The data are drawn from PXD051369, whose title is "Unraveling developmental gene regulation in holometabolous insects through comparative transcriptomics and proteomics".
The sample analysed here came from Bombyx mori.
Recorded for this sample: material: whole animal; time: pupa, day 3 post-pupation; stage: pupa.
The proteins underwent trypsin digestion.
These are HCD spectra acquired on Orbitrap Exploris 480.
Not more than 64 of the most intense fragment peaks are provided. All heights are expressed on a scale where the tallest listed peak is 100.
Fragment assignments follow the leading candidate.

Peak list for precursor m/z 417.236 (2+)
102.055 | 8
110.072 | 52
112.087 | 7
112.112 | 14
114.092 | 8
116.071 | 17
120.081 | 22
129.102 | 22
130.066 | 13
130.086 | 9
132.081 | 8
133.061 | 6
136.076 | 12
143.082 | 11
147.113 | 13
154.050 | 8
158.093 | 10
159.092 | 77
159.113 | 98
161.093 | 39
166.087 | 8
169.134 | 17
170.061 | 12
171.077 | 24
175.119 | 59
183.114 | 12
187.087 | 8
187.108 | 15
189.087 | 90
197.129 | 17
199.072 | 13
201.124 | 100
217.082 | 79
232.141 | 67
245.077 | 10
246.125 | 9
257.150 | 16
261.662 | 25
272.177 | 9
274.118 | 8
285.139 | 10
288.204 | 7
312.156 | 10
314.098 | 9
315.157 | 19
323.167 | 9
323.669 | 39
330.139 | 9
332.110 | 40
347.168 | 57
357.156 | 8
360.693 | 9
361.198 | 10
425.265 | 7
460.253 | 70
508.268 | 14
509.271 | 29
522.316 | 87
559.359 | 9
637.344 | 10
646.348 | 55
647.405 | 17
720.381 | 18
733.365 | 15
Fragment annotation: none made
Assignment: not identified